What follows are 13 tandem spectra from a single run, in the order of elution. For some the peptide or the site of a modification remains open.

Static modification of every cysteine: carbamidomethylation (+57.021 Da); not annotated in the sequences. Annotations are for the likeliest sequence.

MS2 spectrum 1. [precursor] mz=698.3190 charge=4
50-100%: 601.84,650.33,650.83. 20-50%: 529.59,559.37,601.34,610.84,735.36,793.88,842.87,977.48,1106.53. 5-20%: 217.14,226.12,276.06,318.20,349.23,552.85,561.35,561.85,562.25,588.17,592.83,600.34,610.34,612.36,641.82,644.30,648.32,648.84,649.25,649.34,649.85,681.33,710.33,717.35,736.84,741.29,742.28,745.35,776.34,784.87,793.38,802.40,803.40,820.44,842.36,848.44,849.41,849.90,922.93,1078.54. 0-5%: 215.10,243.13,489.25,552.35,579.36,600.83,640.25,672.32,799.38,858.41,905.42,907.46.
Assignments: 318.20 y2, 579.36 y4, 842.87 y14++, 562.25 y14+++, 648.32 b6, 735.36 b7, 848.44 b8, 977.48 b9, 489.25 b9++, 1106.53 b10, 561.35 y4-H2O, 907.46 y8-H3PO4, 681.33 y12-H3PO4++, 745.35 y13-H3PO4++, 793.88 y14-H3PO4++, 858.41 y15-H3PO4++, 922.93 y16-H3PO4++, 217.14 b2-NH3, 717.35 b7-H2O, 820.44 a8, 1078.54 a10
Putative peptide: AR(+6.02)PMEGSLEEPQETSHSGS(+79.97)DK(+4.03)EHR(+6.02)
Probability correct: 35%
Alternative assignments: AR(+6.02)PMEGSLEEPQETSHS(+79.97)GSDK(+4.03)EHR(+6.02) 30%; AR(+6.02)PMEGSLEEPQETS(+79.97)HSGSDK(+4.03)EHR(+6.02) 20%; AR(+6.02)PMEGSLEEPQET(+79.97)SHSGSDK(+4.03)EHR(+6.02) 10%

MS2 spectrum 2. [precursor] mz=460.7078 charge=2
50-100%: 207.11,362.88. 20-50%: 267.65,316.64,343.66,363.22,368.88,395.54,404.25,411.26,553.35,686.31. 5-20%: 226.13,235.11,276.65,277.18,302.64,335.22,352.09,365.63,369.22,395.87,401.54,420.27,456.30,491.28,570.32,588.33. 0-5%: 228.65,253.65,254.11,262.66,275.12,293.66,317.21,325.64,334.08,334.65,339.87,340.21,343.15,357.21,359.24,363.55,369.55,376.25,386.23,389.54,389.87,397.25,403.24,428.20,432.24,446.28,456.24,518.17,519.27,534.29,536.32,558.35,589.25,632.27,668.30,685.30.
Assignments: 335.22 y3, 589.25 y5, 686.31 y6, 343.66 y6++, 235.11 b2, 317.21 y3-H2O, 404.25 y4-H3PO4, 491.28 y5-H3PO4, 588.33 y6-H3PO4, 668.30 y6-H2O, 334.65 y6-H2O++, 207.11 a2, 334.08 PSS(+79.97)-H2O internal, 352.09 PSS(+79.97) internal
Putative peptide: SFPSS(+79.97)PSK(+4.03)
Probability correct: 30%
Alternative assignments: anything else 70%

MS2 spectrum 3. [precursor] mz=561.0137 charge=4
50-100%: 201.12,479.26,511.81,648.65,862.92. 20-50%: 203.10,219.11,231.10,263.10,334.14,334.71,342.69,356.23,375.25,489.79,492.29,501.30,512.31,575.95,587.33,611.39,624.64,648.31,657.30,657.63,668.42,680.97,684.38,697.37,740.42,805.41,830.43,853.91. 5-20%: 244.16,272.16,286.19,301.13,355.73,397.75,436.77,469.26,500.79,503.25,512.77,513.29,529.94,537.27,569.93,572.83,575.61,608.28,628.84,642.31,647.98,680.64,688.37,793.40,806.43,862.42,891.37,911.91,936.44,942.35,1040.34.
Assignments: 479.26 y4, 611.39 y5, 740.42 y6, 436.77 y7++, 501.30 y8++, 569.93 y14+++, 911.91 y15++, 608.28 y15+++, 657.30 y16+++, 680.97 y17+++, 201.12 b2, 272.16 b3, 492.29 y8-H2O++, 628.84 y11-H3PO4++, 697.37 y12-H3PO4++, 805.41 y14-H3PO4++, 862.92 y15-H3PO4++, 936.44 y16-H3PO4++, 244.16 a3, 334.14 AFD internal, 657.63 y16+++ isotope
Putative peptide: SLAFDSEHS(+79.97)ADEK(+4.03)EK(+4.03)PCAK(+4.03)
Probability correct: 98%
Calculated mass: 2240.0210 Da

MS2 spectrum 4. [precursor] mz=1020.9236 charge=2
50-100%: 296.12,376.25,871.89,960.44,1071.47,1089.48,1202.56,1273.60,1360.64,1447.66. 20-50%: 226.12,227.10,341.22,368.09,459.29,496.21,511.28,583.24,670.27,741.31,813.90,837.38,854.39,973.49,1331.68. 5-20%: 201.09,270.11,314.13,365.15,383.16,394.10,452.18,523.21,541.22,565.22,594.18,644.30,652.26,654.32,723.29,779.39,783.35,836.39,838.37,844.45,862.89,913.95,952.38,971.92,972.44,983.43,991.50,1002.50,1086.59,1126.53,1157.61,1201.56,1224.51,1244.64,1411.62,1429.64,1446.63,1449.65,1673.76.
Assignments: 376.25 y3, 644.30 y5, 960.44 y8, 1089.48 y9, 1202.56 y10, 1273.60 y11, 1360.64 y12, 1447.66 y13, 1673.76 y15, 837.38 y15++, 201.09 b2, 368.09 b3, 594.18 b5, 459.29 y4-H3PO4, 991.50 y9-H3PO4, 1071.47 y9-H2O, 871.89 y16-H3PO4++, 270.11 b3-H3PO4, 496.21 b5-H3PO4, 583.24 b6-H3PO4, 670.27 b7-H3PO4, 741.31 b8-H3PO4, 854.39 b9-H3PO4, 983.43 b10-H3PO4, 226.12 PQ internal, 227.10 PE internal, 296.12 PES-H2O internal, 314.13 PES internal, 394.10 ES(+79.97)P internal
Putative peptide: AES(+79.97)PESSAIESTQST(+79.97)PQK(+4.03)
Probability correct: 90%
Alternative assignments: AES(+79.97)PESSAIESTQS(+79.97)TPQK(+4.03) 10%
Calculated mass: 2039.8275 Da

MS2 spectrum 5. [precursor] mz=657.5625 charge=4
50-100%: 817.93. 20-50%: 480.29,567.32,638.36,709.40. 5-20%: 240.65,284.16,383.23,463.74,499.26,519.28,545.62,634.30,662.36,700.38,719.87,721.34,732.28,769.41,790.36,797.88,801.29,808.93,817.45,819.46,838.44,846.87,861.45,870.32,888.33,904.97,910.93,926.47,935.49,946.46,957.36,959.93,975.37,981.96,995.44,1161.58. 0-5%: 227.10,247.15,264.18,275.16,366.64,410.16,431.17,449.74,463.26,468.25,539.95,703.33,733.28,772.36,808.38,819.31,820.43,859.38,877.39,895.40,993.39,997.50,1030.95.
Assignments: 383.23 y3, 480.29 y4, 240.65 y4++, 567.32 y5, 284.16 y5++, 638.36 y6, 709.40 y7, 838.44 y8, 935.49 y9, 468.25 y9++, 1161.58 y11, 662.36 y12++, 719.87 y13++, 769.41 y14++, 817.93 y15++, 545.62 y15+++, 861.45 y16++, 904.97 y17++, 264.18 b2, 431.17 b3, 732.28 b5, 366.64 b5++, 819.31 b6, 410.16 b6++, 993.39 b8, 846.87 b14++, 895.40 b15++, 959.93 b16++, 995.44 b17++, 1030.95 b18++, 463.26 y4-NH3, 275.16 y5-H2O++, 808.93 y15-H2O++, 247.15 b2-NH3, 519.28 b4-H3PO4, 634.30 b5-H3PO4, 721.34 b6-H3PO4, 888.33 b7-H2O, 975.37 b8-H2O, 797.88 b14-H3PO4++, 910.93 b16-H3PO4++, 946.46 b17-H3PO4++, 227.10 PE internal
Putative peptide: TR(+6.02)S(+79.97)WDSSSPVDR(+6.02)PEPEAASPTTR(+6.02)
Probability correct: 98%
Calculated mass: 2626.2159 Da

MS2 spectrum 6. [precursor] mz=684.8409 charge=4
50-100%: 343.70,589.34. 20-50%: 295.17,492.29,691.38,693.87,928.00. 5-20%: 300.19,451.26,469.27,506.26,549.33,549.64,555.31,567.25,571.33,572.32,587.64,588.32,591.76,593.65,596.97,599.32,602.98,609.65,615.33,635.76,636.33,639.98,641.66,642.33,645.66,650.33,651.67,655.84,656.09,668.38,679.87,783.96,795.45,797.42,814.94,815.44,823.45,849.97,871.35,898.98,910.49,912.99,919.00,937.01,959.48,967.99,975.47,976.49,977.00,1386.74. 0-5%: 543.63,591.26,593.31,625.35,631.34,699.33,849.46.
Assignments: 492.29 y4, 589.34 y5, 295.17 y5++, 343.70 y6++, 815.44 y7, 975.47 y8, 691.38 y18+++, 571.33 y5-H2O, 572.32 y5-NH3, 668.38 y6-H2O, 797.42 y7-H2O, 567.25 b5-H3PO4, 977.00 b17-H3PO4++, 506.26 PPPVD internal
Putative peptide: SS(+79.97)PK(+4.03)T(+79.97)PPR(+6.02)R(+6.02)PVPVADCEPPPVDR(+6.02)
Probability correct: 40%
Alternative assignments: S(+79.97)S(+79.97)PK(+4.03)TPPR(+6.02)R(+6.02)PVPVADCEPPPVDR(+6.02) 30%; S(+79.97)SPK(+4.03)T(+79.97)PPR(+6.02)R(+6.02)PVPVADCEPPPVDR(+6.02) 20%

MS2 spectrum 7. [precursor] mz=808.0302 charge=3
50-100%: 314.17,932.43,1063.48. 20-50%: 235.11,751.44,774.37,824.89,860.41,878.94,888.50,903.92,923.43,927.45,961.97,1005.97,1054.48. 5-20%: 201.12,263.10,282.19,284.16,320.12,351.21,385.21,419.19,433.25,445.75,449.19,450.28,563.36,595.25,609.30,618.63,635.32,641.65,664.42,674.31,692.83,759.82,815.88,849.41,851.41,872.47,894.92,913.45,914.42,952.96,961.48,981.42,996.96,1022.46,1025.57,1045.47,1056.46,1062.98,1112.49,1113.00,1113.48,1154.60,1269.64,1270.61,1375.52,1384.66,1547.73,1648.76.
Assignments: 282.19 y2, 449.19 y3, 981.42 y17++, 314.17 b3, 351.21 y3-H3PO4, 450.28 y4-H3PO4, 563.36 y5-H3PO4, 751.44 y7-H3PO4, 888.50 y8-H3PO4, 1025.57 y9-H3PO4, 1154.60 y10-H3PO4, 1269.64 y11-H3PO4, 635.32 y11-H3PO4++, 1384.66 y12-H3PO4, 692.83 y12-H3PO4++, 1547.73 y13-H3PO4, 774.37 y13-H3PO4++, 1648.76 y14-H3PO4, 824.89 y14-H3PO4++, 860.41 y15-H3PO4++, 903.92 y16-H3PO4++, 932.43 y17-H3PO4++, 1005.97 y18-H3PO4++, 1063.48 y19-H3PO4++, 235.11 DF-CO internal, 263.10 DF internal, 320.12 DFG internal, 419.19 VDFG internal
Putative peptide: VVDFGSATYDDEHHSTLVS(+79.97)TR(+6.02)
Probability correct: 95%
Calculated mass: 2421.0581 Da

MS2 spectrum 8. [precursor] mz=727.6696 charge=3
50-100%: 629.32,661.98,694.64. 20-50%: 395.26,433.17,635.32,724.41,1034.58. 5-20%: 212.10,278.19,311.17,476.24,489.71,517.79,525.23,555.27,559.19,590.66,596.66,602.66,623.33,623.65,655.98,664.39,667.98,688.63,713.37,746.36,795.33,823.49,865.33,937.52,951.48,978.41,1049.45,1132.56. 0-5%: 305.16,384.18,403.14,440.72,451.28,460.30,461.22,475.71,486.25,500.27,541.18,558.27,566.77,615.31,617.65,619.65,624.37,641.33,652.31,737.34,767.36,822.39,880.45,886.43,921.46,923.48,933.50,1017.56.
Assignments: 278.19 y2, 558.27 y4, 822.39 y6, 921.46 y7, 1132.56 y9, 566.77 y9++, 486.25 b4, 865.33 b7, 433.17 b7++, 978.41 b8, 489.71 b8++, 1049.45 b9, 525.23 b9++, 460.30 y4-H3PO4, 724.41 y6-H3PO4, 823.49 y7-H3PO4, 937.52 y8-H3PO4, 1034.58 y9-H3PO4, 517.79 y9-H3PO4++, 555.27 b5-H3PO4, 767.36 b7-H3PO4, 384.18 b7-H3PO4++, 880.45 b8-H3PO4, 440.72 b8-H3PO4++, 951.48 b9-H3PO4, 476.24 b9-H3PO4++, 311.17 PNV internal
Putative peptide: AR(+6.02)HDS(+79.97)PDLAPNVTYS(+79.97)LPR(+6.02)
Probability correct: 95%
Calculated mass: 2179.9856 Da

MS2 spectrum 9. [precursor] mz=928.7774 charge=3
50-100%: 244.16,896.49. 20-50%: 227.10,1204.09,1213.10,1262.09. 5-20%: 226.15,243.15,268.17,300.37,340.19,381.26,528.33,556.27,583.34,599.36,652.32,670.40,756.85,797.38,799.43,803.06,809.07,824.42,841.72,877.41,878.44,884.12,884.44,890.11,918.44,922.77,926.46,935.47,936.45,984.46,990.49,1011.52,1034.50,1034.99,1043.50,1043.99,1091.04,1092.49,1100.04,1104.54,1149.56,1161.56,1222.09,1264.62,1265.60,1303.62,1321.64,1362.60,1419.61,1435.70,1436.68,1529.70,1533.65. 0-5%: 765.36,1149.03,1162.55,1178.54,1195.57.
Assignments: 268.17 y2, 381.26 y3, 528.33 y4, 599.36 y5, 670.40 y6, 799.43 y7, 896.49 y8, 1011.52 y9, 1178.54 y10, 1362.60 y12, 1419.61 y13, 1533.65 y14, 984.46 y18++, 1092.49 y20++, 1149.03 y21++, 1262.09 y23++, 841.72 y23+++, 1264.62 y12-H3PO4, 1321.64 y13-H3PO4, 1435.70 y14-H3PO4, 935.47 y18-H3PO4++, 1043.50 y20-H3PO4++, 1100.04 y21-H3PO4++, 1213.10 y23-H3PO4++, 244.16 b2-H2O, 583.34 b5-H2O, 922.77 prec-H2O+++, 227.10 PE internal, 340.19 PEL internal, 556.27 PELSE internal
Putative peptide: EK(+4.03)PELSEPSHLNGPSS(+79.97)DPEAAFLSR(+6.02)
Probability correct: 60%
Alternative assignments: EK(+4.03)PELSEPSHLNGPS(+79.97)SDPEAAFLSR(+6.02) 40%

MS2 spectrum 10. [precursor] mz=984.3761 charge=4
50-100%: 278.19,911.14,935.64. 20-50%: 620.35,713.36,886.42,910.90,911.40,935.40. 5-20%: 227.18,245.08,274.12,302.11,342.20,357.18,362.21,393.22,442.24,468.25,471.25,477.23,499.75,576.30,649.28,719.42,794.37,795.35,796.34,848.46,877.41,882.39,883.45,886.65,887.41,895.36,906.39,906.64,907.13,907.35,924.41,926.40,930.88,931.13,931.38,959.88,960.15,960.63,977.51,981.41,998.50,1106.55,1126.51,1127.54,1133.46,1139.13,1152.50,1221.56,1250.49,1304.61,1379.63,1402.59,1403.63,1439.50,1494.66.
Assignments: 362.21 y3, 477.23 y4, 576.30 y5, 713.36 y6, 357.18 y6++, 883.45 y8, 442.24 y8++, 998.50 y9, 499.75 y9++, 1127.54 y10, 1439.50 y23++, 227.18 b2, 342.20 b3, 471.25 b4, 796.34 b13++, 1126.51 b10-H3PO4, 930.88 b16-H3PO4++, 959.88 prec-H3PO4++++, 931.38 b16-H3PO4++ isotope
Putative peptide: ILDELDKDDS(+79.97)THESLS(+79.97)QES(+79.97)ES(+79.97)EEDGIHVDSQK
Probability correct: 10%
Alternative assignments: ILDELDKDDS(+79.97)THES(+79.97)LS(+79.97)QES(+79.97)ESEEDGIHVDSQK 10%; ILDELDKDDS(+79.97)THES(+79.97)LS(+79.97)QESES(+79.97)EEDGIHVDSQK 10%; ILDELDKDDS(+79.97)THES(+79.97)LSQES(+79.97)ES(+79.97)EEDGIHVDSQK 5%; anything else 65%

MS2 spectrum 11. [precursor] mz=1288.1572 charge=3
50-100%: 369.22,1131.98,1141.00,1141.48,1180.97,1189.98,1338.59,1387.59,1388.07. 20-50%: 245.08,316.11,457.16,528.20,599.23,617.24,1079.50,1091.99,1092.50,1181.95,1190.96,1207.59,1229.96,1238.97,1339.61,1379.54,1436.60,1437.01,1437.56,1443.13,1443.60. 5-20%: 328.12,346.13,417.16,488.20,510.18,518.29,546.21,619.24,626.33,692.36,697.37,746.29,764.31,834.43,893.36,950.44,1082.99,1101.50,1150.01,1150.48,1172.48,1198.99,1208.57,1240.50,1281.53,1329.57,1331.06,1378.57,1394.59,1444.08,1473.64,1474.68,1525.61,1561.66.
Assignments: 518.29 y5, 692.36 y7, 950.44 y9, 1079.50 y10, 1207.59 y11, 1473.64 y13, 1437.01 y24++, 346.13 b3, 546.21 b5, 617.24 b6, 764.31 b7, 893.36 b8, 328.12 b3-H2O, 457.16 b4-H2O, 528.20 b5-H2O, 599.23 b6-H2O, 746.29 b7-H2O, 316.11 DEA internal, 417.16 TDEA internal, 619.24 PDYNE internal
Putative peptide: ETDEAAFEPDYNES(+79.97)DSES(+79.97)NVS(+79.97)VKEEESSGNISK
Probability correct: 20%
Alternative assignments: ETDEAAFEPDYNES(+79.97)DS(+79.97)ESNVS(+79.97)VKEEESSGNISK 20%; ETDEAAFEPDYNESDS(+79.97)ES(+79.97)NVS(+79.97)VKEEESSGNISK 20%; ETDEAAFEPDYNES(+79.97)DS(+79.97)ES(+79.97)NVSVKEEESSGNISK 5%; anything else 35%

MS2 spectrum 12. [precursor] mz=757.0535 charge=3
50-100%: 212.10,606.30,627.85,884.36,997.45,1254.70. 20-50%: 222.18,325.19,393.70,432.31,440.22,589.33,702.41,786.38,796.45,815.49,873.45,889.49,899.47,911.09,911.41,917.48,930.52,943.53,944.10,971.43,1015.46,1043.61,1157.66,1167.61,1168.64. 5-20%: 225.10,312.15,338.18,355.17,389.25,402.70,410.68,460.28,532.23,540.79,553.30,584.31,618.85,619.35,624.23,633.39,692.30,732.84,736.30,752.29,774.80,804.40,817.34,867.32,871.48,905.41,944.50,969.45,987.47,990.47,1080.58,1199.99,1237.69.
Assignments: 389.25 y3, 460.28 y4, 589.33 y5, 702.41 y6, 815.49 y7, 930.52 y8, 1043.61 y9, 1157.66 y10, 1254.70 y11, 627.85 y11++, 1015.46 b9, 1237.69 y11-NH3, 618.85 y11-H2O++, 619.35 y11-NH3++, 606.30 b6-H3PO4, 804.40 b8-H3PO4, 884.36 b8-H2O, 402.70 b8-H3PO4++, 917.48 b9-H3PO4, 997.45 b9-H2O, 987.47 a9, 212.10 PN internal, 325.19 IPN internal, 440.22 PNLD internal, 553.30 PNLDL internal
Putative peptide: SR(+6.02)ESAS(+79.97)PTIPNLDLLEAHTK(+4.03)
Probability correct: 85%
Alternative assignments: SR(+6.02)ES(+79.97)ASPTIPNLDLLEAHTK(+4.03) 10%
Calculated mass: 2268.1396 Da

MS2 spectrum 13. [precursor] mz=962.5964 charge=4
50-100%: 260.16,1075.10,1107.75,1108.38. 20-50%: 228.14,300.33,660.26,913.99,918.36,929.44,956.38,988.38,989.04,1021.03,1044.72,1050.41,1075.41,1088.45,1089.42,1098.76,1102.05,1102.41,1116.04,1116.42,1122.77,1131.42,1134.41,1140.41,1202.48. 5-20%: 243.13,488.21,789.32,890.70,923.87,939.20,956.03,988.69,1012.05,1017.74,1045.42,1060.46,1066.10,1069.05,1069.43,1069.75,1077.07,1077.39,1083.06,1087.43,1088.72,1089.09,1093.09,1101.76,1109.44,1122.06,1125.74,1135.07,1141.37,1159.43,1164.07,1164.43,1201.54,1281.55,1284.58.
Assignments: 260.16 y2, 488.21 b4, 660.26 b6, 789.32 b7, 918.36 b8, 1088.45 b10, 1201.54 b11, 1077.39 b26+++, 243.13 y2-NH3, 1284.58 b12-H3PO4, 923.87 b16-H3PO4++, 988.38 b17-H3PO4++, 1109.44 b19-H3PO4++, 1060.46 a10
Putative peptide: TRDDGDEEGLLT(+79.97)HS(+79.97)EEELEHS(+79.97)QDT(+79.97)DADDGALQ
Probability correct: 85%
Alternative assignments: anything else 15%
Calculated mass: 3846.3381 Da

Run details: The sample analysed here came from Homo sapiens. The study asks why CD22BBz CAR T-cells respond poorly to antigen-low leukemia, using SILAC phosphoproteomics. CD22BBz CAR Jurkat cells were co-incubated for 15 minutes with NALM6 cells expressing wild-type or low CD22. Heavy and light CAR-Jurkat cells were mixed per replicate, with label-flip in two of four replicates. Conditions of this sample: strain: Jurkat (CD22BBz CAR clone) co-incubated with NALM6; material: cells; time: 15 min co-incubation; extract: phosphopeptides (TiO2 and Fe-NTA enrichment); fraction: high pH fraction 6. The protease here was trypsin. Spectra from Q Exactive HF-X, fragmentation method HCD.